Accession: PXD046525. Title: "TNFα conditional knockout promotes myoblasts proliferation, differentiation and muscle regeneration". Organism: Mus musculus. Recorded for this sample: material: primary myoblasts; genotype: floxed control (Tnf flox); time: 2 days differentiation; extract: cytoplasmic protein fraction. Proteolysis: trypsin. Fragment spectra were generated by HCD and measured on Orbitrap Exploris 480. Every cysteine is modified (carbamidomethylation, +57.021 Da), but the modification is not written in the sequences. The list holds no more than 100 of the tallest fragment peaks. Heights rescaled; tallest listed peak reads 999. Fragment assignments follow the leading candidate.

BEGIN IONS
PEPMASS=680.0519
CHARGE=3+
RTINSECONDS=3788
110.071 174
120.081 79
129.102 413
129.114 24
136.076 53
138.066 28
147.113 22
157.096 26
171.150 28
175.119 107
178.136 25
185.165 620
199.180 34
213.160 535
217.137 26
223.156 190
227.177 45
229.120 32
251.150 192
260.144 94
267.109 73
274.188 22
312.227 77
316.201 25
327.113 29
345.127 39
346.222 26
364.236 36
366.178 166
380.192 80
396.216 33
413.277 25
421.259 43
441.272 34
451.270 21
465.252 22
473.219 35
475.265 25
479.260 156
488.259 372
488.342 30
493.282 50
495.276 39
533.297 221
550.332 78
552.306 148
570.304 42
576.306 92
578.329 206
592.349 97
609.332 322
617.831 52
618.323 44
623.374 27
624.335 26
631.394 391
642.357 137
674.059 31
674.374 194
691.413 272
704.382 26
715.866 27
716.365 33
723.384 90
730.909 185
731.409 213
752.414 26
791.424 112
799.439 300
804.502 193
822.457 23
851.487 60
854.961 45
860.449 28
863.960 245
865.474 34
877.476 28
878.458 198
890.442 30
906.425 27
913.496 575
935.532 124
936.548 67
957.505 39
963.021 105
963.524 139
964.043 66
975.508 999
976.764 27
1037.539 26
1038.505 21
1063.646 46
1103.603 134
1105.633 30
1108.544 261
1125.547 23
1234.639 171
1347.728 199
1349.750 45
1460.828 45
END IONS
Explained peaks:
175.119	y1 +R
274.188	y2 +V
421.259	y3 +F
631.394	y5 +PL
316.201	y5(2+)
791.424	y6 +C
396.216	y6(2+)
878.458	y7 +S
975.508	y8 +P
488.259	y8(2+)
1103.603	y9 +K
552.306	y9(2+)
1234.639	y10 +M
617.831	y10(2+)
1347.728	y11 +I
674.374	y11(2+)
1460.828	y12 +I
730.909	y12(2+)
799.439	y13(2+) +H
863.960	y14(2+) +E
576.306	y14(3+)
913.496	y15(2+) +V
609.332	y15(3+)
963.021	y16(2+) +V
642.357	y16(3+)
213.160	b2 +IV
312.227	b3 +V
441.272	b4 +E
578.329	b5 +H
691.413	b6 +I
804.502	b7 +I
935.532	b8 +M
1063.646	b9 +K
704.382	b12(2+) +PSC
860.449	y7-H2O
957.505	y8-H2O
854.961	y14-H2O(2+)
185.165	a2
413.277	a4
550.332	a5
199.180	internal-II-CO
223.156	internal-HI-CO
227.177	internal-II
229.120	internal-VE
251.150	internal-HI
260.144	internal-MK
267.109	internal-EH
364.236	internal-HII
366.178	internal-VEH
380.192	internal-EHI
473.219	internal-KPSC
479.260	internal-VEHI
495.276	internal-HIIM
110.071	H immonium
120.081	F immonium
129.114	R immonium
731.409	y12(2+) M+1
963.524	y16(2+) M+1
Suggested sequence: IVVEHIIMKPSCPLFVR
ID confidence: very high, 99%
Modified residues: only the fixed ones
Error: +3.5 ppm
Bonds covered: 15 of 16
Neutral mass: 2037.134 Da